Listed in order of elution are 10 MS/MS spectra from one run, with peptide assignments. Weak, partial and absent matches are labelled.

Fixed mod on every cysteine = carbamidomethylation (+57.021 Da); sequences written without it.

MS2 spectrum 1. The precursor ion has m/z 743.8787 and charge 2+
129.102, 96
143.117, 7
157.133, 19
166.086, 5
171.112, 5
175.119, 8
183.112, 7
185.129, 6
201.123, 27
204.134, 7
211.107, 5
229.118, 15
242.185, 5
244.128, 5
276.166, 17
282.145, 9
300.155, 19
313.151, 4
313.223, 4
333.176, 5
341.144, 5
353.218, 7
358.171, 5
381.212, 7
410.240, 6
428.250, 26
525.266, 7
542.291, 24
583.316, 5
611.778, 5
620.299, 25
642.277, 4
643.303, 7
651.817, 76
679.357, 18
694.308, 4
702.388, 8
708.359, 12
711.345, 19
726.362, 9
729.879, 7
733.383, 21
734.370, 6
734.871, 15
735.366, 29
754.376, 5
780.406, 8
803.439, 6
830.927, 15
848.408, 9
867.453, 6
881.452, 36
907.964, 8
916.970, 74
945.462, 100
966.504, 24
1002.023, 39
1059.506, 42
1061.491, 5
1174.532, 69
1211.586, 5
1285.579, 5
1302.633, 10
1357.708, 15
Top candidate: ALKDNPDISQETR - confident, 99%
Assignments: 175.12 is y1 | 276.17 is y2 | 620.30 is y5 | 733.38 is y6 | 848.41 is y7 | 945.46 is y8 | 1059.51 is y9 | 1174.53 is y10 | 1302.63 is y11 | 651.82 is y11^2 | 708.36 is y12^2 | 185.13 is b2 | 313.22 is b3 | 428.25 is b4 | 542.29 is b5 | 754.38 is b7 | 867.45 is b8 | 1211.59 is b11 | 643.30 is y11-17^2 | 410.24 is b4-18 | 525.27 is b5-17 | 157.13 is a2 | 734.87 is prec-18^2 | 735.37 is prec-17^2 | 183.11 is int IS-18 | 201.12 is int IS | 242.19 is int LK | 244.13 is int KD | 358.17 is int KDN
Apparently also in the isolation window: EVAVATTTTPEKAETPNSTKR/3 at m/z 744.39, with 229.12 is b2 | 300.16 is b3 | 702.39 is y6 | 803.44 is y7 | 1357.71 is y12

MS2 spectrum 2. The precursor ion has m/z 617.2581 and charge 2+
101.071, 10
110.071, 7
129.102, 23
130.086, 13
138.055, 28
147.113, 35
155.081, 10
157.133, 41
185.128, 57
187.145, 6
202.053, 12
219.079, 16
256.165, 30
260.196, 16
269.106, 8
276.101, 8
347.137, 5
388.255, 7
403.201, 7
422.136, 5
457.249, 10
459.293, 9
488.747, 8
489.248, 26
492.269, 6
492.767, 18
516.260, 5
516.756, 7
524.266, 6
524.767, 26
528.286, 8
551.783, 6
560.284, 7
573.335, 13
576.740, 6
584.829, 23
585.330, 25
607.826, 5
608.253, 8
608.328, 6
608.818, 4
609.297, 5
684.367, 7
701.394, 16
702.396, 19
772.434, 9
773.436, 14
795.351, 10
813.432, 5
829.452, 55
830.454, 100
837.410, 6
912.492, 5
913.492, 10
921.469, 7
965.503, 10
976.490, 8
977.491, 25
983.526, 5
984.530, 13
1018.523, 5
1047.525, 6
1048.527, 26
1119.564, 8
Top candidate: QYM(ox)GEDSPYK - probable, 90%
Assignments: 147.11 is y1 | 609.30 is y5 | 795.35 is y7 | 129.10 is y1-18 | 130.09 is y1-17 | 422.14 is b3-17 | 101.07 is a1 | 608.25 is prec-18^2
Apparently also in the isolation window: LAAM(ox)GAQNAQLK/2 at m/z 616.33, with 185.13 is b2 | 256.17 is b3 | 260.20 is y2 | 388.26 is y3 | 403.20 is b4 | 459.29 is y4 | 573.34 is y5 | 701.39 is y6 | 772.43 is y7 | 829.45 is y8 | 976.49 is y9 | 1047.53 is y10

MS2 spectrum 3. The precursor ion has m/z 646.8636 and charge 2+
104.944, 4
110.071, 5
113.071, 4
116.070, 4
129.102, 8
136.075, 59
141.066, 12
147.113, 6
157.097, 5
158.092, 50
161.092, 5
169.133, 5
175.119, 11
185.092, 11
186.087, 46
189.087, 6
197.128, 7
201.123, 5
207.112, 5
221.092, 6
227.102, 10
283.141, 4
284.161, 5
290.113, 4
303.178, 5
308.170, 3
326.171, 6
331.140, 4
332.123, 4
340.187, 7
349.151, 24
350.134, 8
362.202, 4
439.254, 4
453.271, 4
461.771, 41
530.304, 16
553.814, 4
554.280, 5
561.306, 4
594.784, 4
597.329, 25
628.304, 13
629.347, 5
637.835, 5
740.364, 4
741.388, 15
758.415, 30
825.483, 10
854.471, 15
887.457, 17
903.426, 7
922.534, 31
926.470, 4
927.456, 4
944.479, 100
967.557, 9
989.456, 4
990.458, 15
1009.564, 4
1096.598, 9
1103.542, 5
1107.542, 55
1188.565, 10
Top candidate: VPEILLSGHEAK - probable, 90%
Assignments: 147.11 is y1 | 628.30 is y6 | 741.39 is y7 | 854.47 is y8 | 967.56 is y9 | 1096.60 is y10 | 597.33 is y11^2 | 197.13 is b2 | 326.17 is b3 | 439.25 is b4 | 129.10 is y1-18 | 201.12 is y2-17 | 169.13 is a2 | 110.07 is Imm-H
Apparently also in the isolation window: NAYGEIDNLQR/2 at m/z 646.81, with 175.12 is y1 | 186.09 is b2 | 303.18 is y2 | 349.15 is b3 | 530.30 is y4 | 758.42 is y6 | 887.46 is y7 | 944.48 is y8 | 1107.54 is y9

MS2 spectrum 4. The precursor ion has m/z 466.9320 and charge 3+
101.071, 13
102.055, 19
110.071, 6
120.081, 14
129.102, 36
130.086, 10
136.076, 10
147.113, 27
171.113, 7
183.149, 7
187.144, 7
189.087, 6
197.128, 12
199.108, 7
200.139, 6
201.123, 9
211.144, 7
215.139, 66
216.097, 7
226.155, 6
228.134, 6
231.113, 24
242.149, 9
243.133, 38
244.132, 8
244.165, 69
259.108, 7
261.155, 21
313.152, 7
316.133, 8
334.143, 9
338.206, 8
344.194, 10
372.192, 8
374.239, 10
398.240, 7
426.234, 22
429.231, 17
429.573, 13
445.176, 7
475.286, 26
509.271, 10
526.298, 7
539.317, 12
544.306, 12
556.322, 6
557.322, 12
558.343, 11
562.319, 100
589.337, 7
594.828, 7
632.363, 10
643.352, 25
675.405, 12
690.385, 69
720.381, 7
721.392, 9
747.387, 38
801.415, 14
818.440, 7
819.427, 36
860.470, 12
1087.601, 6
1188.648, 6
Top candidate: IPTNLIDEEKVK - confident, 99%
Assignments: 147.11 is y1 | 632.36 is y5 | 747.39 is y6 | 860.47 is y7 | 1087.60 is y9 | 544.31 is y9^2 | 1188.65 is y10 | 594.83 is y10^2 | 643.35 is y11^2 | 211.14 is b2 | 426.23 is b4 | 539.32 is b5 | 129.10 is y1-18 | 130.09 is y1-17 | 183.15 is a2 | 398.24 is a4 | 102.06 is Imm-E

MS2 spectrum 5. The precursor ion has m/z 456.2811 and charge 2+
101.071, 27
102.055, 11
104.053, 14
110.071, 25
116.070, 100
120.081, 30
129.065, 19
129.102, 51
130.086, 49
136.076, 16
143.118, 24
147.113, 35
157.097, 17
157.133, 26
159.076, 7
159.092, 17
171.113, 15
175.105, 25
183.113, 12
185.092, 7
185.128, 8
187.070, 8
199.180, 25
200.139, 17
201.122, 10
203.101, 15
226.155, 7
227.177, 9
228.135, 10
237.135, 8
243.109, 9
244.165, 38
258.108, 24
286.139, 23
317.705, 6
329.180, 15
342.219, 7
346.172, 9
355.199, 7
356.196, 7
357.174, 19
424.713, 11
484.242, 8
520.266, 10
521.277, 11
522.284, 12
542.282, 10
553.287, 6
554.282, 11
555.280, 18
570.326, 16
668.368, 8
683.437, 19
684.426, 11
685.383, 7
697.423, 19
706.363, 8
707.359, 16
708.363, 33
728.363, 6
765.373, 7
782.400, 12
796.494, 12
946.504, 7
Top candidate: ILNKVEVP - probable, 90%
Assignments: 116.07 is y1 | 685.38 is y6 | 227.18 is b2 | 697.42 is b6 | 796.49 is b7 | 668.37 is y6-17 | 226.16 is b4-18^2 | 199.18 is a2 | 102.06 is Imm-E

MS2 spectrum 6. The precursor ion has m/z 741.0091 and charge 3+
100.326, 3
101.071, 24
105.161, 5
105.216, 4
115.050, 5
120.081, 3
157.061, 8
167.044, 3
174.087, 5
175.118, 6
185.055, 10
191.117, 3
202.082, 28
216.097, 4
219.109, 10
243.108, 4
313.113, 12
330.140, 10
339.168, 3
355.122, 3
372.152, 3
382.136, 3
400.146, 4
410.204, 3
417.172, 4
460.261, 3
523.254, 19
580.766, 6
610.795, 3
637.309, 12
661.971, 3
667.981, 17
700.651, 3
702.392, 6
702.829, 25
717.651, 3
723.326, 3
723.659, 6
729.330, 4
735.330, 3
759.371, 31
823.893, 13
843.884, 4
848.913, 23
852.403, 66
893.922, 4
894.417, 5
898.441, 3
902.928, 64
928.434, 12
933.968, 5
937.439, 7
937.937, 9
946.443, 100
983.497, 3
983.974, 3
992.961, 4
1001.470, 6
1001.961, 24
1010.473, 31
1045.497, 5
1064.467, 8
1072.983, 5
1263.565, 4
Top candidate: SNQSTGELMLDNNDLERER - confident, 99%
Assignments: 175.12 is y1 | 460.26 is y3 | 702.39 is y5 | 1045.50 is y8 | 523.25 is y8^2 | 580.77 is y9^2 | 637.31 is y10^2 | 702.83 is y11^2 | 759.37 is y12^2 | 823.89 is y13^2 | 852.40 is y14^2 | 902.93 is y15^2 | 946.44 is y16^2 | 1010.47 is y17^2 | 202.08 is b2 | 330.14 is b3 | 417.17 is b4 | 843.88 is y14-17^2 | 893.92 is y15-18^2 | 894.42 is y15-17^2 | 937.44 is y16-18^2 | 937.94 is y16-17^2 | 1001.47 is y17-18^2 | 1001.96 is y17-17^2 | 185.06 is b2-17 | 313.11 is b3-17 | 400.15 is b4-17 | 174.09 is a2 | 735.33 is prec-17^3 | 216.10 is int QS | 243.11 is int NQ | 101.07 is Imm-Q

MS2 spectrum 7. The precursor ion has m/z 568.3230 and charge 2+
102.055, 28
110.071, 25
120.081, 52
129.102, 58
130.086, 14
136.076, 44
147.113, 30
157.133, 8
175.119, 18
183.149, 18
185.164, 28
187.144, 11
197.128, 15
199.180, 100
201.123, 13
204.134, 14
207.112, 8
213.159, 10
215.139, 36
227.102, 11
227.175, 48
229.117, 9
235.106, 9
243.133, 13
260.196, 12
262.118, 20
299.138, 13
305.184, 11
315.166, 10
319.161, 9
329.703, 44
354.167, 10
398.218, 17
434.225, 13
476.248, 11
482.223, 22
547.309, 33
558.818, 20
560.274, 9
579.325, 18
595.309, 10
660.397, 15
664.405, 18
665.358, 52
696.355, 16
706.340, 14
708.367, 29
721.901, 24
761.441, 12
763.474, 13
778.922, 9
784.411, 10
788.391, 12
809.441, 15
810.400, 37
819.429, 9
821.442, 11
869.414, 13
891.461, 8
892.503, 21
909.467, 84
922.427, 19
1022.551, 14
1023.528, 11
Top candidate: IIVNTIYDGK - confident, 99%
Assignments: 147.11 is y1 | 204.13 is y2 | 319.16 is y3 | 482.22 is y4 | 595.31 is y5 | 696.36 is y6 | 810.40 is y7 | 909.47 is y8 | 1022.55 is y9 | 227.18 is b2 | 129.10 is y1-18 | 130.09 is y1-17 | 891.46 is y8-18 | 199.18 is a2 | 315.17 is int VNT | 136.08 is Imm-Y
Apparently also in the isolation window: LFHPSTGEATLIEGTK/3 at m/z 567.63, with 305.18 is y3 | 398.22 is b3 | 434.23 is y4 | 547.31 is y5 | 660.40 is y6 | 761.44 is y7 | 869.41 is b8

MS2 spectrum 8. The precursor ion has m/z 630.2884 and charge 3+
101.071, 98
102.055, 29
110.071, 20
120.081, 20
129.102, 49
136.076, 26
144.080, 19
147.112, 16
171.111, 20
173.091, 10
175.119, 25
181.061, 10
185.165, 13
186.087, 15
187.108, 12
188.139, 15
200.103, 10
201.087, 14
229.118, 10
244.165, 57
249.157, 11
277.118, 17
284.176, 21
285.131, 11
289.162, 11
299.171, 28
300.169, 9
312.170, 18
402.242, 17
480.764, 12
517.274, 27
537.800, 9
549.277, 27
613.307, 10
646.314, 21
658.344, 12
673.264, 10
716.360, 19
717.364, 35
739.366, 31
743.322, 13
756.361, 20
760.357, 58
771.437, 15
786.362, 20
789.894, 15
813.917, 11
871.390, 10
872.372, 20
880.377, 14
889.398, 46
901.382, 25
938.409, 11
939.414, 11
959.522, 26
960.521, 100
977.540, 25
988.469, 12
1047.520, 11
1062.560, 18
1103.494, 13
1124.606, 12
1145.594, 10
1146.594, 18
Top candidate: EAVNDSGLDVENEDLNR - confident, 99%
Assignments: 175.12 is y1 | 289.16 is y2 | 402.24 is y3 | 517.27 is y4 | 646.31 is y5 | 760.36 is y6 | 889.40 is y7 | 988.47 is y8 | 1103.49 is y9 | 201.09 is b2 | 786.36 is b8 | 901.38 is b9 | 871.39 is y7-18 | 872.37 is y7-17 | 102.06 is a1 | 173.09 is a2

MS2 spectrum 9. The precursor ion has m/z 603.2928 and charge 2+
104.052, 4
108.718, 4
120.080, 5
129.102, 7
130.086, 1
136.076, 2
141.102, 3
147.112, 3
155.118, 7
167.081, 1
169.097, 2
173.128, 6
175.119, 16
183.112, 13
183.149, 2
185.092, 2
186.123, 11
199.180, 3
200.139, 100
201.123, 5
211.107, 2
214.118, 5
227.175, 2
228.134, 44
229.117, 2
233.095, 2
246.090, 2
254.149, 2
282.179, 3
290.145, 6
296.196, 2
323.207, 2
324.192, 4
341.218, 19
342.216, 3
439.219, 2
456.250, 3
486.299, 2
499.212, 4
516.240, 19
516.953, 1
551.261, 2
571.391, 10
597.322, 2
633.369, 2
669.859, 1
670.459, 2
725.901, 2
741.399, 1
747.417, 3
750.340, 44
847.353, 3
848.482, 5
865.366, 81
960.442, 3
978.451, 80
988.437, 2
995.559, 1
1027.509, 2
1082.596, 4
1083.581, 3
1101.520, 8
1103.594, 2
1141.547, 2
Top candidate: NLLDFSPEDR - confident, 99%
Assignments: 175.12 is y1 | 290.15 is y2 | 516.24 is y4 | 750.34 is y6 | 865.37 is y7 | 978.45 is y8 | 228.13 is b2 | 341.22 is b3 | 499.21 is y4-17 | 847.35 is y7-18 | 960.44 is y8-18 | 211.11 is b2-17 | 323.21 is b3-18 | 324.19 is b3-17 | 439.22 is b4-17 | 200.14 is a2 | 167.08 is int SP-18 | 185.09 is int SP | 199.18 is int LL-28 | 201.12 is int LD-28 | 227.18 is int LL | 229.12 is int LD | 120.08 is Imm-F

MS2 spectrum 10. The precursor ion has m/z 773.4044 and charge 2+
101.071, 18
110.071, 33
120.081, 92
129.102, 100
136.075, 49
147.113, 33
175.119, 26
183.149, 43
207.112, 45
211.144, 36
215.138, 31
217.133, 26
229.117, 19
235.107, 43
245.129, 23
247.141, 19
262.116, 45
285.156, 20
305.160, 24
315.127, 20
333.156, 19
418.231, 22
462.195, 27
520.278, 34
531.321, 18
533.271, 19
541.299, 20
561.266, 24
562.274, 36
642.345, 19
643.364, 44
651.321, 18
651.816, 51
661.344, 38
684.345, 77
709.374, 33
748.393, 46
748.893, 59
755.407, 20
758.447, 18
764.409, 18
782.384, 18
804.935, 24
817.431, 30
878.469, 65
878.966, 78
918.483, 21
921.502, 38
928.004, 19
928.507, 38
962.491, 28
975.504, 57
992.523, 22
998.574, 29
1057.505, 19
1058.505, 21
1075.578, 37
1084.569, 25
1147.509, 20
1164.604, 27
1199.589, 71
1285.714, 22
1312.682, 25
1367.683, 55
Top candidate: MEPIINSQLPEFK - possible, 45%; MEPIINSQIPEFK - possible, 45%
Assignments, assuming the first: 147.11 is y1 | 520.28 is y4 | 962.49 is y8 | 1075.58 is y9 | 1285.71 is y11 | 643.36 is y11^2 | 129.10 is y1-18 | 101.07 is Imm-Q | 120.08 is Imm-F
Apparently also in the isolation window: FGGAEVFIKPASHGTGVVAGGAMR/3 at m/z 772.73, with 175.12 is y1 | 262.12 is b3 | 333.16 is b4 | 462.20 is b5 | 561.27 is b6 | 562.27 is y6 | 661.34 is y7 | 817.43 is y9 | 918.48 is y10 | 975.50 is y11 | 1199.59 is y13 | 1367.68 is y15

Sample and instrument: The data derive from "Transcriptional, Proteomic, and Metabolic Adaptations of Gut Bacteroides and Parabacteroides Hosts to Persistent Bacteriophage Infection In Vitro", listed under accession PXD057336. The study asks how gut Bacteroides and Parabacteroides hosts adapt to persistent phage infection (crAss-like and other phages), allowing phage and host to coexist. Four phage-host pairs were serially co-cultured with phage, or without phage as controls, for 5 days in FAB medium, with 4 biological replicates each. Cell pellets and culture supernatants were collected at mid-log phase on day 5 for proteomics. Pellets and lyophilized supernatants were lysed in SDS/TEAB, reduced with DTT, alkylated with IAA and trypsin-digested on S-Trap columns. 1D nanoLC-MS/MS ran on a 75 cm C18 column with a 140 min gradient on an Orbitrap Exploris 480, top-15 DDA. Proteins were digested with trypsin. Acquisition details: instrument Orbitrap Exploris 480, fragmentation HCD.